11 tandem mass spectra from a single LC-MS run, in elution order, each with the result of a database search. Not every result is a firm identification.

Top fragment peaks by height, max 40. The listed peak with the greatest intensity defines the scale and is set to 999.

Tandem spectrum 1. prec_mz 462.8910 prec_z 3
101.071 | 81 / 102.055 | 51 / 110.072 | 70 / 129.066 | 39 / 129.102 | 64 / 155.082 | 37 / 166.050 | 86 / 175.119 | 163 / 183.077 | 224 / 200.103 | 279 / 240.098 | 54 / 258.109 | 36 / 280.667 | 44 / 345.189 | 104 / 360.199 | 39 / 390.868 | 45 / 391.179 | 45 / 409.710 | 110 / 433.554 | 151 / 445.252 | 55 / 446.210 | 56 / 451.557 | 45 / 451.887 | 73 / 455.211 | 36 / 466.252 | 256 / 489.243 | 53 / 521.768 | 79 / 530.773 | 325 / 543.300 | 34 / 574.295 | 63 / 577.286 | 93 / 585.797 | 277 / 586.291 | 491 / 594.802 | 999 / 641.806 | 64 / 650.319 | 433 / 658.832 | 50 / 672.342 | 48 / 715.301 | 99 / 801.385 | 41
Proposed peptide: SKNPDDLQEANR - moderate; ASLENAGSAPQGER - very low
Another sequence also explains some of the peaks.
Peak labels (best match): 175.119 -> y1 +R; 360.199 -> y3 +AN; 489.243 -> y4 +E; 650.319 -> y11(2+); 641.806 -> y11-NH3(2+); 101.071 -> Q immonium; 102.055 -> E immonium

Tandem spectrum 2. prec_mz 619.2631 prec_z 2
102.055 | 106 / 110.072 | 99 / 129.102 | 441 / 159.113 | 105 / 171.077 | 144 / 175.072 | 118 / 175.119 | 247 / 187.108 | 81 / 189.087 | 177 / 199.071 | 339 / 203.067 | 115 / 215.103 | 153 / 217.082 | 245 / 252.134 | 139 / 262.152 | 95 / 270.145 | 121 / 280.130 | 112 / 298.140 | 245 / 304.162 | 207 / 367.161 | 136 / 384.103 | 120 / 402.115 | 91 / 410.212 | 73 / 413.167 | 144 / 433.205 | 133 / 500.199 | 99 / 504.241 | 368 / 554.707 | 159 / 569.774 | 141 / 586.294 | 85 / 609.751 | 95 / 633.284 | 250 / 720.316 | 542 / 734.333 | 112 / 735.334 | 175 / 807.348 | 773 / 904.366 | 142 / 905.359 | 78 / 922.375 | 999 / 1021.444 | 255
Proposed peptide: ESVDSSEAEER - very high
Explained intensity: 71%
Cleavages seen: 9 of 10
Peak labels: 175.119 -> y1 +R; 304.162 -> y2 +E; 433.205 -> y3 +E; 504.241 -> y4 +A; 633.284 -> y5 +E; 720.316 -> y6 +S; 807.348 -> y7 +S; 922.375 -> y8 +D; 1021.444 -> y9 +V; 217.082 -> b2 +ES; 904.366 -> y8-H2O; 199.071 -> b2-H2O; 298.140 -> b3-H2O; 413.167 -> b4-H2O; 500.199 -> b5-H2O; 102.055 -> a1; 189.087 -> a2; 159.113 -> SV-CO internal; 175.072 -> SS internal; 187.108 -> SV internal; 203.067 -> DS internal; 215.103 -> VD internal

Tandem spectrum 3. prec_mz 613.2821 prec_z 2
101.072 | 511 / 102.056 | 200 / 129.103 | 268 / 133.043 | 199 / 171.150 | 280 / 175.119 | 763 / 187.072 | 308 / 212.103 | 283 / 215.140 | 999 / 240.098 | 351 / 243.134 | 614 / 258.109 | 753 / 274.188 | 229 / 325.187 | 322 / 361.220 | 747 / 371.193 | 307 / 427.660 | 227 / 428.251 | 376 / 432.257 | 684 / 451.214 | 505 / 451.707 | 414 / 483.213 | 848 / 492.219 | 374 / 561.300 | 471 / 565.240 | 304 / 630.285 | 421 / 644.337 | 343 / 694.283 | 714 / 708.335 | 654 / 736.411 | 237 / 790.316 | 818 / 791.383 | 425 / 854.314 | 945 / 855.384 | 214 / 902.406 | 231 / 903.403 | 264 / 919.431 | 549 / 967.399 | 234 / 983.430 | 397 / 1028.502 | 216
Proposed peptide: LEQM[+15.9949]M[+15.9949]EASVR - very high
Explained intensity: 48%
Cleavages seen: 8 of 9
Protein match: Intermembrane lipid transfer protein VPS13C (Vps13c, Q8BX70)
Residues: 2138-2147
Peak labels: 175.119 -> y1 +R; 274.188 -> y2 +V; 361.220 -> y3 +S; 432.257 -> y4 +A; 561.300 -> y5 +E; 708.335 -> y6 +M[+15.9949]; 983.430 -> y8 +QM[+15.9949]; 492.219 -> y8(2+); 243.134 -> b2 +LE; 371.193 -> b3 +Q; 644.337 -> y6-CH4SO; 919.431 -> y8-CH4SO; 483.213 -> y8-H2O(2+); 215.140 -> a2; 101.072 -> Q immonium; 102.056 -> E immonium
Probable co-eluting peptide: EGALC[+57.0215]EENM[+15.9949]R [z=2] - 187.072 -> b2; 258.109 -> b3; 565.240 -> y4; 694.283 -> y5; 854.314 -> y6; 967.399 -> y7

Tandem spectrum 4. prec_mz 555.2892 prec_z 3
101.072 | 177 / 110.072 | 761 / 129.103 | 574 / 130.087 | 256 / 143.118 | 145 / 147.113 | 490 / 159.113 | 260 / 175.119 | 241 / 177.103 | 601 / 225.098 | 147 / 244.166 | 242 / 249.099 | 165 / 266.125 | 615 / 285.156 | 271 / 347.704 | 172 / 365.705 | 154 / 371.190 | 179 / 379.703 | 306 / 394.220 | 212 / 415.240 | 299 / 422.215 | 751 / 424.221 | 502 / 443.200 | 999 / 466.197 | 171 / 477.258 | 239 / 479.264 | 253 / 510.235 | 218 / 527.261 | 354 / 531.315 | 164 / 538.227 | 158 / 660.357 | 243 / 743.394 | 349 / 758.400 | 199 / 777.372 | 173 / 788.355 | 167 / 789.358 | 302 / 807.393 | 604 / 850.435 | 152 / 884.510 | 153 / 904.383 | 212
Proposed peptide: KRPASM[+15.9949]AVM[+15.9949]EGDLVK - high
Explained intensity: 27%
Cleavages seen: 5 of 14
Protein match: Rho GTPase-activating protein 17 (Arhgap17, Q3UIA2)
Residues: 480-494
Peak labels: 147.113 -> y1 +K; 531.315 -> y5; 660.357 -> y6 +E; 807.393 -> y7 +M[+15.9949]; 758.400 -> b7; 379.703 -> b7(2+); 129.103 -> y1-H2O; 130.087 -> y1-NH3; 743.394 -> y7-CH4SO; 371.190 -> b7-NH3(2+)

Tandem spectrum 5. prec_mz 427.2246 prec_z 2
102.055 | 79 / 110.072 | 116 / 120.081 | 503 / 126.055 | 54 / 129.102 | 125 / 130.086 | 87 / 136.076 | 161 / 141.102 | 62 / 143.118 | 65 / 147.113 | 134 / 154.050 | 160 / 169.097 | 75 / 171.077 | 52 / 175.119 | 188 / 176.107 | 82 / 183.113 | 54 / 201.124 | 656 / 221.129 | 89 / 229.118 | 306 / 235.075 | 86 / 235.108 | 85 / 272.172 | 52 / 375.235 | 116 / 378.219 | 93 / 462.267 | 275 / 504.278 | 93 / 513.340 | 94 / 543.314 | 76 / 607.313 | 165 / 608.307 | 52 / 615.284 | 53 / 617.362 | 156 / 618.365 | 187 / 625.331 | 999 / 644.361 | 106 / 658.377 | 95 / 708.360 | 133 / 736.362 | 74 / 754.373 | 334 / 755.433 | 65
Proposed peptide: VEYSSIR - very high
Explained intensity: 50%
Cleavages seen: 5 of 6
Peak labels: 175.119 -> y1 +R; 375.235 -> y3 +SI; 462.267 -> y4 +S; 625.331 -> y5 +Y; 754.373 -> y6 +E; 229.118 -> b2 +VE; 608.307 -> y5-NH3; 736.362 -> y6-H2O; 201.124 -> a2; 102.055 -> E immonium; 136.076 -> Y immonium

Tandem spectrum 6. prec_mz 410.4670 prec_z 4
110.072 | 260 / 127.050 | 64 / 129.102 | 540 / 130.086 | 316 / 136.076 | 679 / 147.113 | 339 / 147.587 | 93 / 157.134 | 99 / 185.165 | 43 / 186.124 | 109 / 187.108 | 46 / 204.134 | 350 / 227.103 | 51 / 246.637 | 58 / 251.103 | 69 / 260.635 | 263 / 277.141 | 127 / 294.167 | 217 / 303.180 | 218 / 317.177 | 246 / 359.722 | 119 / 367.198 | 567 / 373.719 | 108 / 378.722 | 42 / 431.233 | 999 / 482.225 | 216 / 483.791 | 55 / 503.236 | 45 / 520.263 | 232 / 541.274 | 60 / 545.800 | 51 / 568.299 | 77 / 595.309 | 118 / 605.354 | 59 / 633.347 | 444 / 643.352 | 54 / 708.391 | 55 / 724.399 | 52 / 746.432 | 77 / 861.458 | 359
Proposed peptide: GDQEKDPLLQDKPR - high
Explained intensity: 3%
Cleavages seen: 4 of 13
Protein match: Transmembrane glycoprotein NMB (Gpnmb, Q99P91)
Residues: 559-572
Peak labels: 643.352 -> y5; 378.722 -> y6(2+) +L; 483.791 -> y8(2+) +PL; 605.354 -> y10(2+) +KD
Probable co-eluting peptide: HRPELIDYGK [z=3] - 147.113 -> y1; 204.134 -> y2; 294.167 -> b2; 367.198 -> y3; 482.225 -> y4; 520.263 -> b4; 595.309 -> y5; 633.347 -> b5; 708.391 -> y6; 746.432 -> b6; 861.458 -> b7

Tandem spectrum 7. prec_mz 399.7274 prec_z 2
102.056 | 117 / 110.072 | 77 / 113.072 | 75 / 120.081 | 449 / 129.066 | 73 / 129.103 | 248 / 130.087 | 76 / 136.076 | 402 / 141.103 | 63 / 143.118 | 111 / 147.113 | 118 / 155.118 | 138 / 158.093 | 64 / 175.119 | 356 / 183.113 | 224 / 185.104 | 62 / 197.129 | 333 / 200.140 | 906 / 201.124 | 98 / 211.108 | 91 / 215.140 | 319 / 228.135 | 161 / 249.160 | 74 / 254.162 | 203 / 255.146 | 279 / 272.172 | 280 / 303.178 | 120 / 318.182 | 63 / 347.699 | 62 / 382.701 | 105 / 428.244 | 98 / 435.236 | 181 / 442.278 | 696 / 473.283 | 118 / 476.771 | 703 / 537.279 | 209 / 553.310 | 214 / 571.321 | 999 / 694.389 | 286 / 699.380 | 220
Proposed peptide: NLEGIPR - very high
Explained intensity: 46%
Cleavages seen: 4 of 6
Protein match: Neutrophil cytosol factor 2 (Ncf2, O70145)
Residues: 517-523
Peak labels: 175.119 -> y1 +R; 272.172 -> y2 +P; 442.278 -> y4 +GI; 571.321 -> y5 +E; 228.135 -> b2 +NL; 158.093 -> y1-NH3; 254.162 -> y2-H2O; 255.146 -> y2-NH3; 553.310 -> y5-H2O; 211.108 -> b2-NH3; 200.140 -> a2; 102.056 -> E immonium

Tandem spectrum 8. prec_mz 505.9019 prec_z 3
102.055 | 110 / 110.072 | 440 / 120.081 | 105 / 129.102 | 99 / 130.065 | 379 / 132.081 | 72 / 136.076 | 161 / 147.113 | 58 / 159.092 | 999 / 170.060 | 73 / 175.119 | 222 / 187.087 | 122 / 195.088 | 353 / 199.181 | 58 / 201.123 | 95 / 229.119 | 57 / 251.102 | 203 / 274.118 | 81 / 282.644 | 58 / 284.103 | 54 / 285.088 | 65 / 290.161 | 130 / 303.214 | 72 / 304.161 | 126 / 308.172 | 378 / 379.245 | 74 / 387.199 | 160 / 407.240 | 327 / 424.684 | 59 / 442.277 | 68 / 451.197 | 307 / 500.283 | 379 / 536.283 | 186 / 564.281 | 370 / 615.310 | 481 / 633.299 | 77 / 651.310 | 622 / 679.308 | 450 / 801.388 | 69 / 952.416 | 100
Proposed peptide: HGIVEDWDLM[+15.9949]ER - very high
Explained intensity: 80%
Cleavages seen: 10 of 11
Peak labels: 175.119 -> y1 +R; 304.161 -> y2 +E; 451.197 -> y3 +M[+15.9949]; 564.281 -> y4 +L; 282.644 -> y4(2+); 679.308 -> y5 +D; 195.088 -> b2 +HG; 308.172 -> b3 +I; 407.240 -> b4 +V; 536.283 -> b5 +E; 651.310 -> b6 +D; 952.416 -> b8 +WD; 387.199 -> y3-CH4SO; 500.283 -> y4-CH4SO; 615.310 -> y5-CH4SO; 801.388 -> y6-CH4SO; 424.684 -> y6-NH3(2+); 290.161 -> b3-H2O; 633.299 -> b6-H2O; 379.245 -> a4; 201.123 -> VE-CO internal; 229.119 -> VE internal; 102.055 -> E immonium; 110.072 -> H immonium; 159.092 -> W immonium

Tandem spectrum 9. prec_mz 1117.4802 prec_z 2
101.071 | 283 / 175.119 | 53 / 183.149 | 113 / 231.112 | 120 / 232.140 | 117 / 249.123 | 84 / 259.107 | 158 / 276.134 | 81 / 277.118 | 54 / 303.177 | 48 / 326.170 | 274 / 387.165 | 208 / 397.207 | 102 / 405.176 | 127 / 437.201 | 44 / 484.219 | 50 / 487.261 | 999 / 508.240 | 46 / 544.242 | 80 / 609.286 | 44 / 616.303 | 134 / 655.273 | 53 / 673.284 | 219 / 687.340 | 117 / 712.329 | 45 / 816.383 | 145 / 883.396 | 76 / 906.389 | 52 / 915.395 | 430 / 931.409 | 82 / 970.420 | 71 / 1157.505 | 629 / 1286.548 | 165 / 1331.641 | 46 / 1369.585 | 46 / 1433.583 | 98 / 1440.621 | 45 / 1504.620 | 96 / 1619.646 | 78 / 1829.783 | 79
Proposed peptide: EFQPLDAM[+15.9949]EPEDEAEPSAGR - very high
Explained intensity: 92%
Cleavages seen: 15 of 19
Protein match: WD repeat- and FYVE domain-containing protein 4 (Wdfy4, E9Q2M9)
Residues: 1121-1140
Peak labels: 175.119 -> y1 +R; 232.140 -> y2 +G; 303.177 -> y3 +A; 487.261 -> y5 +PS; 616.303 -> y6 +E; 687.340 -> y7 +A; 816.383 -> y8 +E; 931.409 -> y9 +D; 1157.505 -> y11 +PE; 1286.548 -> y12 +E; 1433.583 -> y13 +M[+15.9949]; 1504.620 -> y14 +A; 1619.646 -> y15 +D; 1829.783 -> y17 +PL; 915.395 -> y17(2+); 277.118 -> b2 +EF; 405.176 -> b3 +Q; 1369.585 -> y13-CH4SO; 1440.621 -> y14-CH4SO; 883.396 -> y17-CH4SO(2+); 906.389 -> y17-H2O(2+); 970.420 -> y18-H2O(2+); 259.107 -> b2-H2O; 387.165 -> b3-H2O; 484.219 -> b4-H2O; 712.329 -> b6-H2O; 249.123 -> a2; 276.134 -> FQ internal; 326.170 -> PLD internal; 397.207 -> PLDA internal; 544.242 -> PLDAM[+15.9949] internal; 673.284 -> PLDAM[+15.9949]E internal; 101.071 -> Q immonium

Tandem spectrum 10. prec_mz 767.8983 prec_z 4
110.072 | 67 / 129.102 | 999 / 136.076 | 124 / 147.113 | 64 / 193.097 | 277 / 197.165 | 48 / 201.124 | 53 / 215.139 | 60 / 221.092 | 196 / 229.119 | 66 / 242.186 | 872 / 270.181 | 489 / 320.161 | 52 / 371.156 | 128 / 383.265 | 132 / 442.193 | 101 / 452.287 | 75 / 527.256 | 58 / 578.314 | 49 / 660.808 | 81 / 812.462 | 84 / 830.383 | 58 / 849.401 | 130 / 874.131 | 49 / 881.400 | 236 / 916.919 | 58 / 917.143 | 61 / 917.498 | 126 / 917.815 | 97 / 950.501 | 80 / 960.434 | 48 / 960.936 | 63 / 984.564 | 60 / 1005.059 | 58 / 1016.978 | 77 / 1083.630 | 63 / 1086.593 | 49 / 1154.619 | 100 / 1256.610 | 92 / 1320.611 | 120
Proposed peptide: GYVEEATLEDKPSQTSHIVFVVHGIGQK - high
Explained intensity: 38%
Cleavages seen: 7 of 27
Protein match: Phospholipase DDHD1 (Ddhd1, Q80YA3)
Residues: 38-65
Peak labels: 147.113 -> y1 +K; 984.564 -> y9; 1083.630 -> y10 +V; 917.498 -> y17(2+); 874.131 -> y24(3+); 917.143 -> y25(3+) +E; 221.092 -> b2 +GY; 320.161 -> b3 +V; 129.102 -> y1-H2O; 193.097 -> a2; 110.072 -> H immonium; 136.076 -> Y immonium

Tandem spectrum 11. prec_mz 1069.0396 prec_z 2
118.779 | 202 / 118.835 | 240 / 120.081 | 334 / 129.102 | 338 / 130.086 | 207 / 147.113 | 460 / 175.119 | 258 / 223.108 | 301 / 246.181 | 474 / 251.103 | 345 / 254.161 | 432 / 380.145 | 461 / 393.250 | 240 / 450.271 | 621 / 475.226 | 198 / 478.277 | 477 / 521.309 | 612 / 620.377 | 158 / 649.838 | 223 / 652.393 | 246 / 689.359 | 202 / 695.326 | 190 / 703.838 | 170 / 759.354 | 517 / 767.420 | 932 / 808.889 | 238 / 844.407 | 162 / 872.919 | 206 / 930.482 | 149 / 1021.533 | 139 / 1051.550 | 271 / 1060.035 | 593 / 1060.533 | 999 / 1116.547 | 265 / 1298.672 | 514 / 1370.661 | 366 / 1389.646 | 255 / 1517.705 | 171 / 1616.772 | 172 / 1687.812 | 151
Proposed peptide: RPWLVDYGESGEQVAGFVK - high
Explained intensity: 71%
Cleavages seen: 12 of 18
Protein match: Lysosomal protective protein (Ctsa, P16675)
Residues: 418-436
Peak labels: 147.113 -> y1 +K; 246.181 -> y2 +V; 393.250 -> y3 +F; 450.271 -> y4 +G; 521.309 -> y5 +A; 620.377 -> y6 +V; 1021.533 -> y10; 1370.661 -> y13 +YGE; 254.161 -> b2 +RP; 652.393 -> b5 +WLV; 767.420 -> b6 +D; 930.482 -> b7 +Y; 1116.547 -> b9 +GE; 1389.646 -> b12 +SGE; 695.326 -> b12(2+); 1517.705 -> b13 +Q; 759.354 -> b13(2+); 1616.772 -> b14 +V; 808.889 -> b14(2+); 1687.812 -> b15 +A; 844.407 -> b15(2+); 872.919 -> b16(2+) +G; 129.102 -> y1-H2O; 130.086 -> y1-NH3; 1060.035 -> p-H2O(2+); 1060.533 -> p-NH3(2+); 120.081 -> F immonium

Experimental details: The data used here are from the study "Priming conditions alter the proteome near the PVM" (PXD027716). Source species: Mus musculus. The study maps proteins near the Toxoplasma gondii parasitophorous vacuole membrane in infected mouse bone marrow-derived dendritic cells primed in different ways (unprimed, Pam3CSK4, IFN gamma, IFN gamma plus Pam3CSK4). Vacuole membrane regions or GBP2-positive vacuole regions were photo-biotinylated by AutoSTOMP, enriched and identified by label-free proteomics. Only one run is deposited here. Sample conditions: strain: T. gondii ME49 expressing GFP and luciferase; material: bone marrow-derived dendritic cells; treatment: Toxoplasma gondii infection; time: 2 h post-infection. Cleaved with trypsin. Setup: Q Exactive HF, HCD.